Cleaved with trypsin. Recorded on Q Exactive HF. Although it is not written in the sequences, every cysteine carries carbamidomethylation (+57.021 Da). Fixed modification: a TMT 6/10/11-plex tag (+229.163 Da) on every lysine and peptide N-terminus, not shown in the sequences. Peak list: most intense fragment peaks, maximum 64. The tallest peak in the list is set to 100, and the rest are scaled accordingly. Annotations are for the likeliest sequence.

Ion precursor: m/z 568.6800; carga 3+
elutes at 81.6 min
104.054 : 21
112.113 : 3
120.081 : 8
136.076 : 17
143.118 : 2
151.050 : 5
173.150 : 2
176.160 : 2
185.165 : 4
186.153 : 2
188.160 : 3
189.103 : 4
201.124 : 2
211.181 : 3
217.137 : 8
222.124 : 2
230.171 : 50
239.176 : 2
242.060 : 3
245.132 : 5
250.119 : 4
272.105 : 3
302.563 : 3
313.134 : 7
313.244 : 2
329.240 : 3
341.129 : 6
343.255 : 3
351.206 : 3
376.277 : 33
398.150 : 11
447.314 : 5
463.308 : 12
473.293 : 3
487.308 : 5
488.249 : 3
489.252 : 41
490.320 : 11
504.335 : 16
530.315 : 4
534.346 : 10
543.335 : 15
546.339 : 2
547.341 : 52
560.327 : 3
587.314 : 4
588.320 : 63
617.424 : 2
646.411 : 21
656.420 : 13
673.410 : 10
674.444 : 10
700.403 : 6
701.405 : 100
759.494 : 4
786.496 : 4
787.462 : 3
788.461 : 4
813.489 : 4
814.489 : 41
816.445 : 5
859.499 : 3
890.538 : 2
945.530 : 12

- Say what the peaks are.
  376.28 y1, 490.32 y2, 547.34 y3, 646.41 y4, 759.49 y5, 890.54 y6, 489.25 b3, 588.32 b4, 701.41 b5, 814.49 b6, 945.53 b7, 473.29 y2-NH3, 530.32 y3-NH3, 560.33 a4, 673.41 a5, 786.50 a6, 217.14 int. IM-CO, 245.13 int. IM, 104.05 imm M, 230.17 cleaved tag

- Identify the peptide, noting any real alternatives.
  GSDVIIMLVGNK
Confidence: 99%